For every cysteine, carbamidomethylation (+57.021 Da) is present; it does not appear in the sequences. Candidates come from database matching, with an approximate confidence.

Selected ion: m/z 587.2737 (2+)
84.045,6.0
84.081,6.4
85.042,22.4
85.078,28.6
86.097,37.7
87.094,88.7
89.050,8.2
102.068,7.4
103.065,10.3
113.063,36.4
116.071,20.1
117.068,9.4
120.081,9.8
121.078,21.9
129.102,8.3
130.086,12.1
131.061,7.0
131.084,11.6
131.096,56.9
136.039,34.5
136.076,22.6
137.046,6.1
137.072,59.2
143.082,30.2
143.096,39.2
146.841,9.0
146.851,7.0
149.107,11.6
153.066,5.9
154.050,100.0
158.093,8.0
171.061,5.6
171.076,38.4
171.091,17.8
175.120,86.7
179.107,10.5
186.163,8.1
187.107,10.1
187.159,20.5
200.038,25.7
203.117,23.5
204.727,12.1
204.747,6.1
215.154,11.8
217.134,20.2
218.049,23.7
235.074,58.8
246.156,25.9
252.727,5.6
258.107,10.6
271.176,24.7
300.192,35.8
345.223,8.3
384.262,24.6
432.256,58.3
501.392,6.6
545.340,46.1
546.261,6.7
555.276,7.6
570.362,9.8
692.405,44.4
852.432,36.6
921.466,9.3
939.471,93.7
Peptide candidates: {"SM[+15.9949]SCFLSVAR": "99%"}
Mods: oxidation on M2
Formula: C48H80N14O16S2
Precursor error: +0.9 ppm
Bond coverage: 8 of 9
What each peak is: 939.471 = y8 | 175.120 = y1 | 235.074 = b2 | 432.256 = y4 | 545.340 = y5 | 692.405 = y6 | 171.076 = b2-CH4SO | 86.097 = immonium L/I | 852.432 = y7 | 300.192 = int(LSV) | 246.156 = y2 | 258.107 = b3-CH4SO | 120.081 = immonium F | 921.466 = y8-H2O | 345.223 = y3 | 158.093 = y1-NH3 | 555.276 = parent-CH4SO++

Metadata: Biological source: Anopheles gambiae str. PEST. The sample: material: female atrium (lower reproductive tract); treatment: mated to unlabelled male; time: 24 hours post-mating; extract: pellet (insoluble fraction). The proteins were cleaved with trypsin. Instrument = Q Exactive HF; fragmentation = HCD.